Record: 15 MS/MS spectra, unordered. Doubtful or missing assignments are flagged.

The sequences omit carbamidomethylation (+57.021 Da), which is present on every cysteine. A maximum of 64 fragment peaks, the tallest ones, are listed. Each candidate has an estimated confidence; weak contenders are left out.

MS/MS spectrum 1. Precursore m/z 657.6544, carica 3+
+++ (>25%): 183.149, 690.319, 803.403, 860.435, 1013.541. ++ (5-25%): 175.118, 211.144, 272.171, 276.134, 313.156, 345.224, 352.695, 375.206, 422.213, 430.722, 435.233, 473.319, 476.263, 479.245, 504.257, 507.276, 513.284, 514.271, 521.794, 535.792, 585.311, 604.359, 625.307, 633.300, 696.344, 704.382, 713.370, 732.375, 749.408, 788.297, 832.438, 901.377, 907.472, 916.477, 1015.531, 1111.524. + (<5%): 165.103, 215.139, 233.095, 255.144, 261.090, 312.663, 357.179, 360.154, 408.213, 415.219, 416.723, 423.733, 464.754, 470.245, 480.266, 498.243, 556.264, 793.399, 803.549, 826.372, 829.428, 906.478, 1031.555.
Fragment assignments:
175.118 → y1
183.149 → int PL-CO
211.144 → int PL
255.144 → y2-NH3
272.171 → y2
276.134 → int FQ
422.213 → b7-NH3²⁺
430.722 → b7²⁺
435.233 → y3
470.245 → b8-H2O²⁺
479.245 → b8²⁺
504.257 → y4-H3PO4
507.276 → y9-H3PO4²⁺
514.271 → b4
535.792 → b9²⁺
556.264 → y9²⁺
585.311 → b5
633.300 → y5-H3PO4
690.319 → y6-H3PO4
704.382 → a6
732.375 → b6
788.297 → y6
803.403 → y7-H3PO4
832.438 → a7
860.435 → b7
901.377 → y7
916.477 → y8-H3PO4
1013.541 → y9-H3PO4
1111.524 → y9
Putative IDs:
1) RKNDAFQPLLGES[Phospho]YPR (confidence 0.99)

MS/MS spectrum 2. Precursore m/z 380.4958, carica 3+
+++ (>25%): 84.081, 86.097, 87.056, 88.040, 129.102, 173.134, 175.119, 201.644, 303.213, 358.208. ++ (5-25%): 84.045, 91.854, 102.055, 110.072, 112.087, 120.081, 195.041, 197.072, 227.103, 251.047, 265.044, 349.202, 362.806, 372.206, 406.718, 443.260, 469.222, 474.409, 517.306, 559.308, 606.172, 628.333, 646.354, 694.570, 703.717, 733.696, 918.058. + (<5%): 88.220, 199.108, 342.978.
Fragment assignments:
84.045 → immonium E-H2O
84.081 → immonium K-NH3
87.056 → a1
88.040 → immonium D
102.055 → immonium E
112.087 → immonium R-NH3
175.119 → y1
201.644 → y3²⁺
303.213 → y2
372.206 → y6²⁺
406.718 → y7-H3PO4²⁺
517.306 → y4
628.333 → y5-H2O
646.354 → y5
Putative IDs:
1) NDS[Phospho]PEDVKR (confidence 0.99)

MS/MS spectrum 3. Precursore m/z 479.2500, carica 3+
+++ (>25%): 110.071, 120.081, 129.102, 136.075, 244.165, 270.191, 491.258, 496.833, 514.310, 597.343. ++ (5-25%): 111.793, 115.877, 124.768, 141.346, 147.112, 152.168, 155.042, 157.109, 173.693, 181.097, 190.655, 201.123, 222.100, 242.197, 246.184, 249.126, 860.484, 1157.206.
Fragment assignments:
120.081 → immonium F
129.102 → y1-H2O
147.112 → y1
242.197 → a2
244.165 → y2
270.191 → b2
491.258 → b9-H3PO4²⁺
514.310 → b4
597.343 → b5-H3PO4
Putative IDs:
1) RIPFT[Phospho]PTADIPK (confidence 0.85)
2) RIPFTPT[Phospho]ADIPK (confidence 0.10)
Same sequence; the site is what is uncertain.

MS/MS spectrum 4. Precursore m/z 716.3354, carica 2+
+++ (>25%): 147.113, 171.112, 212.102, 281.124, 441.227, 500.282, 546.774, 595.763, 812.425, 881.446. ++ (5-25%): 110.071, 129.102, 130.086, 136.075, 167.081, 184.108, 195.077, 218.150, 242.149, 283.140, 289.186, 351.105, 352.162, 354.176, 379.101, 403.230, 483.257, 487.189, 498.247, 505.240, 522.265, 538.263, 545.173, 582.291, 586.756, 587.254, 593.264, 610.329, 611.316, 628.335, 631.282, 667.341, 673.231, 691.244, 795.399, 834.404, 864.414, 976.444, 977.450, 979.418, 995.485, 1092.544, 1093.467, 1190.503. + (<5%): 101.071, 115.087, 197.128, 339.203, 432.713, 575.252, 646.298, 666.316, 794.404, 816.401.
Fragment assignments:
101.071 → immonium Q
129.102 → y1-H2O
130.086 → y1-NH3
147.113 → y1
171.112 → b2
184.108 → int PN-CO
212.102 → int PN
218.150 → y2
242.149 → b3
283.140 → int APN
289.186 → y3
339.203 → b4
354.176 → int PNAA
379.101 → int PNS[Phospho]
403.230 → y4
441.227 → y9-H3PO4²⁺
483.257 → y5-NH3
498.247 → y10-H3PO4²⁺
500.282 → y5
522.265 → b6-H3PO4
546.774 → y11-H3PO4²⁺
582.291 → y12-H3PO4²⁺
586.756 → y11-H2O²⁺
587.254 → y11-NH3²⁺
595.763 → y11²⁺
611.316 → y6-NH3
628.335 → y6
631.282 → y12²⁺
667.341 → precursor-H3PO4²⁺
691.244 → int PNS[Phospho]PSQ
795.399 → y8-NH3
812.425 → y8
834.404 → b9-H3PO4
881.446 → y9-H3PO4
979.418 → y9
995.485 → y10-H3PO4
1092.544 → y11-H3PO4
1093.467 → y10
Putative IDs:
1) LGAPNS[Phospho]PSQPNAAK (confidence 0.99)

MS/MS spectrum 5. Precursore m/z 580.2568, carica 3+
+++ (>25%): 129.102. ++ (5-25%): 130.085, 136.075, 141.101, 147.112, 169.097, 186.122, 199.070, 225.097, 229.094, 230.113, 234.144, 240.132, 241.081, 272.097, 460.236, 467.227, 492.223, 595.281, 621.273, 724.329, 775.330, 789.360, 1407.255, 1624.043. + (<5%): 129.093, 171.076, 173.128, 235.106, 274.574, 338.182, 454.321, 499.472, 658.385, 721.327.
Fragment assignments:
129.102 → y1-H2O
130.085 → y1-NH3
147.112 → y1
225.097 → b2
234.144 → y2
338.182 → b3
467.227 → b4
492.223 → y4
595.281 → b5
621.273 → y5
724.329 → b6
789.360 → y7-H3PO4
Putative IDs:
1) HSLEQEKS[Phospho]VEEESK (confidence 0.99)

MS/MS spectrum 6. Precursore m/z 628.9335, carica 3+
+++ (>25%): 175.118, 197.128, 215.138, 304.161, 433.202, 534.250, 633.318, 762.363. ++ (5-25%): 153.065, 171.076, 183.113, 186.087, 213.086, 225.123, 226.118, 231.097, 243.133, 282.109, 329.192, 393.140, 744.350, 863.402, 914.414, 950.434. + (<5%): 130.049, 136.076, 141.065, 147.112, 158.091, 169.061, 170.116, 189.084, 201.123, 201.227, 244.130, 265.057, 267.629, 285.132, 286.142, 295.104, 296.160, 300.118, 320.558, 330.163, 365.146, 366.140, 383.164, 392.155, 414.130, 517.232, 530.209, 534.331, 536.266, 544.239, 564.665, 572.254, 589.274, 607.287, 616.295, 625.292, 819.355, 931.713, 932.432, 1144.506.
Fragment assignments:
158.091 → y1-NH3
171.076 → int ST-H2O
175.118 → y1
183.113 → int VT-H2O
186.087 → int AN
189.084 → int ST
201.123 → int VT
213.086 → int PD
215.138 → a2
225.123 → b2-H2O
231.097 → int TE
243.133 → b2
265.057 → int S[Phospho]P
267.629 → y4²⁺
282.109 → int PDS-H2O
296.160 → b3-H2O
300.118 → int PDS
304.161 → y2
330.163 → int TEV
433.202 → y3
530.209 → int PDSTE
534.250 → y4
616.295 → y5-NH3
625.292 → b6-H3PO4
633.318 → y5
744.350 → y6-H2O
762.363 → y6
863.402 → y7
932.432 → y8-H2O
950.434 → y8
1144.506 → y10-H2O
Putative IDs:
1) EIANQS[Phospho]PDSTEVTEER (confidence 0.99)

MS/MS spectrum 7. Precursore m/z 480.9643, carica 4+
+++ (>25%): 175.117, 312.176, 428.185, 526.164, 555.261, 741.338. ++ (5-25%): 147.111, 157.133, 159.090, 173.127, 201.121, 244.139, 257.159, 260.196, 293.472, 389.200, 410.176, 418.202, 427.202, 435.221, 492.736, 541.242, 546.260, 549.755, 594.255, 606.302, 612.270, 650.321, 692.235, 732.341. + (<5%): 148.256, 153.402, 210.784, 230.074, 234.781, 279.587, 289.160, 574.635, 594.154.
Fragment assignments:
159.090 → immonium W
173.127 → int SL-CO
175.117 → y1
201.121 → int SL
230.074 → int ND
244.139 → b2
312.176 → y2
410.176 → y3-NH3
427.202 → y3
428.185 → b4-H3PO4
435.221 → y6²⁺
492.736 → y7²⁺
526.164 → b4
541.242 → y8-NH3²⁺
549.755 → y8²⁺
555.261 → y4
606.302 → y9²⁺
612.270 → b6-H3PO4
692.235 → b6-H2O
741.338 → y5
Putative IDs:
1) RSS[Phospho]DPSLNDKWQDHR (confidence 0.65)
2) RS[Phospho]SDPSLNDKWQDHR (confidence 0.35)
Same sequence; the site is what is uncertain.

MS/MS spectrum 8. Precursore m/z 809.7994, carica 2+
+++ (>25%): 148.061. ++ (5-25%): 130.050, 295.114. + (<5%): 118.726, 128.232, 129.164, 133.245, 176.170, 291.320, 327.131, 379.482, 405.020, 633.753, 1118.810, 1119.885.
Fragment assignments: no ion series assigned
Putative IDs: no confident match

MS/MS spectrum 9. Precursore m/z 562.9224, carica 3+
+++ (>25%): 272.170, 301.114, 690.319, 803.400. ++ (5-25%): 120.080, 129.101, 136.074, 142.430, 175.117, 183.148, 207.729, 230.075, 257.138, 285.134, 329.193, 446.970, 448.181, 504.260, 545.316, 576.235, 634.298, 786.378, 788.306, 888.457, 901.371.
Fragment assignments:
120.080 → immonium F
136.074 → immonium Y
175.117 → y1
230.075 → b2
272.170 → y2
301.114 → b3
448.181 → b4
504.260 → y4-H3PO4
576.235 → b5
690.319 → y6-H3PO4
786.378 → b7
788.306 → y6
803.400 → y7-H3PO4
901.371 → y7
Putative IDs:
1) NDAFQPLLGES[Phospho]YPR (confidence 0.99)

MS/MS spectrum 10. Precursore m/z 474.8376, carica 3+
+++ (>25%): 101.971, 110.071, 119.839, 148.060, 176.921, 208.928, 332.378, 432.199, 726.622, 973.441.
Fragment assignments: no ion series assigned
Putative IDs: none found

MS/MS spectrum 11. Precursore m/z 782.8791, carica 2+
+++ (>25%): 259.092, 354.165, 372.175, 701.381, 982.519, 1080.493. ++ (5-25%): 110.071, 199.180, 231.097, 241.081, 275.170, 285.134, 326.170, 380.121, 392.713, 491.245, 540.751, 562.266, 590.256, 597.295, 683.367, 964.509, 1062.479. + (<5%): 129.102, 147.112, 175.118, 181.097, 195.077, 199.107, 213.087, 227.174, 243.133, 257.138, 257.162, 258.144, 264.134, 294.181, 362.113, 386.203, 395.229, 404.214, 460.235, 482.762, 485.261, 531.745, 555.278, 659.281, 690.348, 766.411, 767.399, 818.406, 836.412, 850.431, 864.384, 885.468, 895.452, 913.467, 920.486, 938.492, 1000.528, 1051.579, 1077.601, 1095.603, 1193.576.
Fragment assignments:
129.102 → y1-H2O
147.112 → y1
181.097 → int PT-H2O
199.107 → int PT
199.180 → int IL-CO
227.174 → int IL
231.097 → a2
241.081 → b2-H2O
243.133 → int EI
257.162 → y2-H2O
258.144 → y2-NH3
259.092 → b2
275.170 → y2
354.165 → b3-H2O
362.113 → int PTT[Phospho]-H2O
372.175 → b3
380.121 → int PTT[Phospho]
386.203 → y3-H2O
392.713 → y7-H3PO4²⁺
404.214 → y3
485.261 → b4
491.245 → y4
531.745 → y9-H2O²⁺
540.751 → y9²⁺
555.278 → int PISEQ
590.256 → int PTT[Phospho]PI
597.295 → y10²⁺
701.381 → y6
885.468 → y8-H3PO4
982.519 → y9-H3PO4
1062.479 → y9-H2O
1080.493 → y9
1095.603 → y10-H3PO4
1193.576 → y10
Putative IDs:
1) EEILPTT[Phospho]PISEQK (confidence 0.80)
2) EEILPT[Phospho]TPISEQK (confidence 0.15)
Same sequence; the site is what is uncertain.

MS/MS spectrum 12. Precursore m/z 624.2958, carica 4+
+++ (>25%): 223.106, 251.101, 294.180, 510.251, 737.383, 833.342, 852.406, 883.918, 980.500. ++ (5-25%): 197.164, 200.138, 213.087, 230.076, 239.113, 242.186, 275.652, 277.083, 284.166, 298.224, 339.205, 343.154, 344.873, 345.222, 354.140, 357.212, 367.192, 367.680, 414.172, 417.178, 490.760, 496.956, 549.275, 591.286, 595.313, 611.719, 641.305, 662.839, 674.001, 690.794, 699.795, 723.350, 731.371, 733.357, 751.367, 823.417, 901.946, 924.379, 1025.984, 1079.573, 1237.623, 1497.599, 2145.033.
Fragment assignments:
230.076 → int DN
239.113 → int TH
242.186 → b2
294.180 → y2
339.205 → b3-H2O
343.154 → int DNL
354.140 → int DTH
357.212 → b3
490.760 → y8²⁺
510.251 → y4
549.275 → y15³⁺
595.313 → b5
662.839 → y12²⁺
699.795 → b13-NH3²⁺
731.371 → y13²⁺
737.383 → y6
751.367 → b7-H3PO4
823.417 → y15²⁺
852.406 → y7
980.500 → y8
1079.573 → y9
1237.623 → y11
Putative IDs:
1) KIDTHSS[Phospho]PSHSSAVKDNLSEFK (confidence 0.70)
2) KIDTHS[Phospho]SPSHSSAVKDNLSEFK (confidence 0.25)
Same sequence; the site is what is uncertain.

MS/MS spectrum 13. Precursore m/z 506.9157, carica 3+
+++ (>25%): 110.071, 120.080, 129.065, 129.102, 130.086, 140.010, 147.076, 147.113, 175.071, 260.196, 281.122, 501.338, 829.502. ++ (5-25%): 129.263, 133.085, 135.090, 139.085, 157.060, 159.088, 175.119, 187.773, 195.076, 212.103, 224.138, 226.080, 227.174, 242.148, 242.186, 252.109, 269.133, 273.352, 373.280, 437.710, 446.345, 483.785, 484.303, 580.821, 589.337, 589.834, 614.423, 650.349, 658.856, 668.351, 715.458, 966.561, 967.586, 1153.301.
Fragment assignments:
110.071 → immonium H
129.102 → y1-H2O
130.086 → y1-NH3
147.076 → a2
147.113 → y1
157.060 → b2-H2O
175.071 → b2
212.103 → int PN
227.174 → int IL
242.148 → int LQ
242.186 → y2-H2O
252.109 → int NH
260.196 → y2
373.280 → y3
483.785 → y8²⁺
484.303 → y4-NH3
501.338 → y4
580.821 → y10-NH3²⁺
589.337 → y10²⁺
589.834 → y10²⁺ 13C
614.423 → y5
715.458 → y6
829.502 → y7
966.561 → y8
Putative IDs:
1) SSS[Phospho]PNHNTLQILK (confidence 0.80)
2) SS[Phospho]SPNHNTLQILK (confidence 0.10)
3) S[Phospho]SSPNHNTLQILK (confidence 0.05)
Same sequence; the site is what is uncertain.

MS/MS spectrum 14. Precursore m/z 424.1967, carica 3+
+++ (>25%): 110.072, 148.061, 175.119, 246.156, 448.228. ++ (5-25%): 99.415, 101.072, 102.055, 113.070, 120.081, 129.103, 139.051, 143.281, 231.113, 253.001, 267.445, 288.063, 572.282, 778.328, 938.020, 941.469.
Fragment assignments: no ion series assigned
Putative IDs: no reliable match

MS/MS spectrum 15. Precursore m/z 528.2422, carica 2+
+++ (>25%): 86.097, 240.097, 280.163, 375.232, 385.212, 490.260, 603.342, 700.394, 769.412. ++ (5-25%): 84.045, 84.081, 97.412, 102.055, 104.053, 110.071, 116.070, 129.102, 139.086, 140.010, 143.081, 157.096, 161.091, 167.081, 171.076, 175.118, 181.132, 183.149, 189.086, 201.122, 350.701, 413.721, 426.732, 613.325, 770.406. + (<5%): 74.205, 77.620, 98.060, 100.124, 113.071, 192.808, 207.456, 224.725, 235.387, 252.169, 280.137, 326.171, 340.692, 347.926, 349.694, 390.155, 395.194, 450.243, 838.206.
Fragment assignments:
86.097 → immonium L/I
161.091 → a2
171.076 → b2-H2O
175.118 → y1
189.086 → b2
201.122 → int SL
326.171 → int PLD
350.701 → y6²⁺
375.232 → y3
385.212 → y7-H3PO4²⁺
490.260 → y4
603.342 → y5
700.394 → y6
769.412 → y7-H3PO4
770.406 → y7-H3PO4 13C
Putative IDs:
1) STS[Phospho]PLDSLR (confidence 0.99)

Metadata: Species: Xenopus tropicalis. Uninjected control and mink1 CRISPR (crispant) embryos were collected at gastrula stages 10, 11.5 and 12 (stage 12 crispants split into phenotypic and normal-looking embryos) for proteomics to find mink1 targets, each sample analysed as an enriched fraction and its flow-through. Acquisition instrument: LTQ Orbitrap Elite.